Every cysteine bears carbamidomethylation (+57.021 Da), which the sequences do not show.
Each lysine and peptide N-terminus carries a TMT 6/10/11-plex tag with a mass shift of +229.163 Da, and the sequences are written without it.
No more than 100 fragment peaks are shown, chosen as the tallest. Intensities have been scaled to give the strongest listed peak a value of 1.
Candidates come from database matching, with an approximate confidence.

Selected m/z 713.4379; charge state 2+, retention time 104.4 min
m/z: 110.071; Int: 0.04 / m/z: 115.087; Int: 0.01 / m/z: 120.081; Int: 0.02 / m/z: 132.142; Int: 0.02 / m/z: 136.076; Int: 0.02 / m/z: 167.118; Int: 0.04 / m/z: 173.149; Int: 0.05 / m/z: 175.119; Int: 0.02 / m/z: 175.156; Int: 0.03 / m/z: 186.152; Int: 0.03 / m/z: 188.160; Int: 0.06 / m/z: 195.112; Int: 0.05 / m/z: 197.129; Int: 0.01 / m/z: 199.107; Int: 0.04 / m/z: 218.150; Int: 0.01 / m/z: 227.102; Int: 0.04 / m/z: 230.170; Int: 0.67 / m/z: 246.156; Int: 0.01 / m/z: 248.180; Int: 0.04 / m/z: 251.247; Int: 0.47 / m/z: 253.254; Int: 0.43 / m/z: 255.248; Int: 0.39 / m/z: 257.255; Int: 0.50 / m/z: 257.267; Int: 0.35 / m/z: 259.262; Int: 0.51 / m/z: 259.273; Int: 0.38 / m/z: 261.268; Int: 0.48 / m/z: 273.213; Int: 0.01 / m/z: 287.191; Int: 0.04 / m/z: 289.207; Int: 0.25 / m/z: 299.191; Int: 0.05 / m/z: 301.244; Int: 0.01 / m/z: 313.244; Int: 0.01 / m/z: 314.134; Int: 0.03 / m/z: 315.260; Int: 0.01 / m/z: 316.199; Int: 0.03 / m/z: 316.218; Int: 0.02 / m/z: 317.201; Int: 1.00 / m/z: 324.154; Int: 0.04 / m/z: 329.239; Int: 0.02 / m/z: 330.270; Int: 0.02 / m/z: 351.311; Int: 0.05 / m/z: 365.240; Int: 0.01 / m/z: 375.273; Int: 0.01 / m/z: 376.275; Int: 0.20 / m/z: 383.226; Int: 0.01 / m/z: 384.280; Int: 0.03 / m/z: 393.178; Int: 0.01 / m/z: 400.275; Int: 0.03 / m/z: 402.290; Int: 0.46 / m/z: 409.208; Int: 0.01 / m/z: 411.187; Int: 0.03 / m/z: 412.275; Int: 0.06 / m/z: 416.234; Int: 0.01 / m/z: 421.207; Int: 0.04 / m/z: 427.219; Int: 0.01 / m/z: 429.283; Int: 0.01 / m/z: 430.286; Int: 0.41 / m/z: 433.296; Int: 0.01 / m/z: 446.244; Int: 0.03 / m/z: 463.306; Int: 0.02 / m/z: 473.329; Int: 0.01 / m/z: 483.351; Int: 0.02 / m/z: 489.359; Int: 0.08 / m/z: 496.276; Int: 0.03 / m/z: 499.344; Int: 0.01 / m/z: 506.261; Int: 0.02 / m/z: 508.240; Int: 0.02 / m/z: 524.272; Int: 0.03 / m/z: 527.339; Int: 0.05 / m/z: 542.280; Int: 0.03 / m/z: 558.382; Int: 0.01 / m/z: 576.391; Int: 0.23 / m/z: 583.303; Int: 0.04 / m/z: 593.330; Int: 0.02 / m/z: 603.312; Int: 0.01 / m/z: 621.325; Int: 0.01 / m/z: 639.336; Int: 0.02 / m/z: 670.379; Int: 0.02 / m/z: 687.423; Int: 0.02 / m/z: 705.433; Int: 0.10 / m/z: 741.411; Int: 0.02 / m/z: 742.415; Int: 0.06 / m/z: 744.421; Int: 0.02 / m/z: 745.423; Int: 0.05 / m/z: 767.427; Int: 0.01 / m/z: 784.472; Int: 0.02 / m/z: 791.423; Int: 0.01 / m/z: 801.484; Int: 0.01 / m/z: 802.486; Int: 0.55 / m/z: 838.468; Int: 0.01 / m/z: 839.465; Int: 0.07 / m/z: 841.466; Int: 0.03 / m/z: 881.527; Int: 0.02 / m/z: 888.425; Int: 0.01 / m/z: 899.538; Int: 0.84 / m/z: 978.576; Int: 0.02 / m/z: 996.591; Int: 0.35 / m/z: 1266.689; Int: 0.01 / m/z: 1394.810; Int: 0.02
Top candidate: SIPPPESLK (0.99)
Mods: only the fixed ones
Molecular formula: C60[13C]8H114N12[15N]2O18
Precursor error: -2.3 ppm
Intensity explained: 54%
Backbone bonds with an ion: 8 of 8
From protein: E1 ubiquitin-activating enzyme (MGAL_10B049942, A0A8B6GA17)
Protein positions: 823-831
Taxon: Mytilus galloprovincialis
Measured neutral mass: 1424.861 Da
Interpreted peaks: 167.12: int. PP-CO, 195.11: int. PP, 199.11: int. PE-CO, 227.10: int. PE, 230.17: tag ion, 289.21: a1, 314.13: int. PES, 317.20: b1, 324.15: int. PPE, 376.28: y1, 402.29: a2, 411.19: int. PPES, 412.28: b2-H2O, 421.21: int. PPPE, 427.22: int. PESL, 430.29: b2, 489.36: y2, 499.34: a3, 508.24: int. PPPES, 524.27: int. PPESL, 527.34: b3, 558.38: y3-H2O, 576.39: y3, 621.33: int. PPPESL, 687.42: y4-H2O, 705.43: y4, 784.47: y5-H2O, 802.49: y5, 881.53: y6-H2O, 899.54: y6, 978.58: y7-H2O, 996.59: y7

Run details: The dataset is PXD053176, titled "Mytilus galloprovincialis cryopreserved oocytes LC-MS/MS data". Species of origin: Mytilus galloprovincialis. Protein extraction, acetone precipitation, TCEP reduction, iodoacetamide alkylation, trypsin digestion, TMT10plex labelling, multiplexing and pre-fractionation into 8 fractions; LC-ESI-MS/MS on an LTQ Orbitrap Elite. Conditions of this sample: material: oocytes; multiplexed conditions: seawater control, DMSO 1.5 M, ethylene glycol 1.5 M, each cryoprotectant with flash freezing or monitored slow freezing; fraction: 5. The protease here was trypsin. The mass spectrometer was LTQ Orbitrap Elite.